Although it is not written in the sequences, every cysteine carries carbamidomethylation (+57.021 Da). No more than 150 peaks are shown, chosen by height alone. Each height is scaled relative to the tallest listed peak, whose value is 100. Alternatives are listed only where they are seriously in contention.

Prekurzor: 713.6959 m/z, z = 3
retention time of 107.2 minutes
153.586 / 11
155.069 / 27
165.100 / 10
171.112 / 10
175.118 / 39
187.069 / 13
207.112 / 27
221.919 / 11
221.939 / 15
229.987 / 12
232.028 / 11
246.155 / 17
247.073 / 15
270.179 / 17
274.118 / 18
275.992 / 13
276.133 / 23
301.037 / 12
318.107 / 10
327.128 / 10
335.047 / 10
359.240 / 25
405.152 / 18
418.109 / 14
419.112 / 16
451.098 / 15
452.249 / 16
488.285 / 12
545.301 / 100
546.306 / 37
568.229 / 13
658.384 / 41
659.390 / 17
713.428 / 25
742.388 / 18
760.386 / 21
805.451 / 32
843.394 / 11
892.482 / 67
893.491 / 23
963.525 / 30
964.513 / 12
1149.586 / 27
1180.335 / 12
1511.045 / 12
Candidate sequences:
  GSFQAVGLVMDAASFLGELAR [very strong, 99%]
PTMs: none
Chemical formula: C95H151N25O29S
Monoisotopic mass: 2138.0830 Da
Error: -8.0 ppm
From protein: ornithine cyclodeaminase (NITMOv2_0476, A0A0K2G8K6)
Protein positions: 388-408
Observed mass: 2138.066 Da
Peaks accounted for:
- 171.112: int. AV
- 175.118: y1
- 187.069: int. DA
- 246.155: y2
- 247.073: int. MD
- 270.179: int. VGL
- 274.118: b3-H2O
- 276.133: int. FQ
- 359.240: y3
- 488.285: y4
- 545.301: y5
- 546.306: y5 M+1
- 658.384: y6
- 659.390: y6 M+1
- 742.388: b8-H2O
- 805.451: y7
- 892.482: y8
- 893.491: y8 M+1
- 963.525: y9
- 1149.586: y11

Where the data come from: Taxonomy: Nitrospira moscoviensis. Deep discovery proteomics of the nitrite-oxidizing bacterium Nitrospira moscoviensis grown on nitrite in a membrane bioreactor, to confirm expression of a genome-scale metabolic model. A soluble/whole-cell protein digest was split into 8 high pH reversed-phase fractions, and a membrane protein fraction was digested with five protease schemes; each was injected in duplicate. The digestion used trypsin. Which instrument? Q Exactive.